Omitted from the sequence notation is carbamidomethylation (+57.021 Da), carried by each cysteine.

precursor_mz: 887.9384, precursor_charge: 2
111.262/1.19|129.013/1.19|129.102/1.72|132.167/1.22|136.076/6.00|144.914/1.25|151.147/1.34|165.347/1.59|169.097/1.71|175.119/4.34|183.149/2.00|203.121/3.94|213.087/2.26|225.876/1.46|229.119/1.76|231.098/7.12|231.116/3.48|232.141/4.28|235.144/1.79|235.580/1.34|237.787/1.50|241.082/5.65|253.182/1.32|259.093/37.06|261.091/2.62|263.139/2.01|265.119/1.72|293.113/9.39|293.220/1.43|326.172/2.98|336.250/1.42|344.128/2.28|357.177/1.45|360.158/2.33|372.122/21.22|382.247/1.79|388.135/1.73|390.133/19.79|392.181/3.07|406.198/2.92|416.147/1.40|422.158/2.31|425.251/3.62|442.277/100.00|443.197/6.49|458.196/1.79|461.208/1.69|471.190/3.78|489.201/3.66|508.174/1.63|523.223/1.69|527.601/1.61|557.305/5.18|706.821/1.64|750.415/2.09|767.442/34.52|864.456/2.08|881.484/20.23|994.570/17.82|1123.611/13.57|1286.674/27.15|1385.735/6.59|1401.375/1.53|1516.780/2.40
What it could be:
  EEMVYELNPLDPLGR (near certain, 99%)
Chemical formula: C78H123N19O26S | Calculated monoisotopic mass: 1773.8607 Da | Precursor mass error: +0.9 ppm | Intensity explained: 90% | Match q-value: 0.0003
Annotation: 136.08 = imm Y | 175.12 = y1 | 203.12 = MV-28 internal | 213.09 = DP internal | 229.12 = LD internal | 231.10 = a2 | 231.12 = MV internal | 232.14 = y2 | 235.14 = VY-28 internal | 241.08 = b2-18 | 259.09 = b2 | 261.09 = EM internal | 263.14 = VY internal | 265.12 = YE-28 internal | 293.11 = YE internal | 326.17 = PLD internal | 357.18 = ELN internal | 360.16 = EMV internal | 372.12 = b3-18 | 390.13 = b3 | 392.18 = VYE internal | 406.20 = YEL internal | 425.25 = y4-17 | 442.28 = y4 | 461.21 = a4 | 471.19 = b4-18 | 489.20 = b4 | 523.22 = EMVY internal | 557.31 = y5 | 750.42 = y7-17 | 767.44 = y7 | 864.46 = y8-17 | 881.48 = y8 | 994.57 = y9 | 1123.61 = y10 | 1286.67 = y11 | 1385.74 = y12 | 1516.78 = y13

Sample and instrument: Digestion: trypsin. Instrument for these spectra: Q Exactive.